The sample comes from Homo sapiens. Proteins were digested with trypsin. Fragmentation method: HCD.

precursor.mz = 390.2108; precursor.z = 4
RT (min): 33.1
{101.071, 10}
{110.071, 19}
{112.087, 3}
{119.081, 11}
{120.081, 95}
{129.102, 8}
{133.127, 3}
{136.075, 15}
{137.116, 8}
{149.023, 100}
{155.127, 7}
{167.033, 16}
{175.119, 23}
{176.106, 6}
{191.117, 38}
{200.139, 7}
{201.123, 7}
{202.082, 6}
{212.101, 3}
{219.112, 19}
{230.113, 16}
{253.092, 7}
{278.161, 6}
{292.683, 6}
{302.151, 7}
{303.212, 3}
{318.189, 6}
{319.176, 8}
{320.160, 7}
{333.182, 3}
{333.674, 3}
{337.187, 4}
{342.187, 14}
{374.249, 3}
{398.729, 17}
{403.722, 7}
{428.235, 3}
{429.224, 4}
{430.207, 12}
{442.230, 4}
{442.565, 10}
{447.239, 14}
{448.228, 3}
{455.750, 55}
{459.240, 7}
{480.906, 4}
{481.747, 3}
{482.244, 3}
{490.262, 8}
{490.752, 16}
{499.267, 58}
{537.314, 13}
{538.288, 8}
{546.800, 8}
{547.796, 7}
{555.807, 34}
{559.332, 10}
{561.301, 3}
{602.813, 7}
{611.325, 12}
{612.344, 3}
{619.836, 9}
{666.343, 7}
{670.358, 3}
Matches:
1. AFTQLSNLQSHRR | 0.99
Molecular formula: C66H108N24O20
Precursor mass error: -2.0 ppm
From protein: Zinc finger protein 384 (ZNF384, Q8TF68)
Location: 383-395
Organism: Homo sapiens
Neutral mass: 1556.814 Da
Order taken from the database: A1-F2, S10-R12
Marked peaks: 120.081 = immonium F, 499.267 = y8²⁺, 455.750 = y7²⁺, 191.117 = a2, 555.807 = y9²⁺, 175.119 = y1, 219.112 = b2, 110.071 = immonium H, 398.729 = y6²⁺, 230.113 = internal-TQ, 490.752 = y8-NH3²⁺, 342.187 = y5²⁺, 447.239 = y11³⁺, 611.325 = y10-NH3²⁺, 430.207 = b4-H2O, 101.071 = immonium Q, 619.836 = y10²⁺, 490.262 = y8-H2O²⁺, 538.288 = y4-NH3, 546.800 = y9-H2O²⁺, 666.343 = y5-NH3, 302.151 = b3-H2O, 201.123 = internal-LS, 320.160 = b3, 202.082 = internal-SN, 278.161 = y4²⁺, 670.358 = y11²⁺, 561.301 = b5, 112.087 = immonium R-NH3, 333.182 = y8³⁺, 212.101 = internal-TQ-H2O, 333.674 = y5-NH3²⁺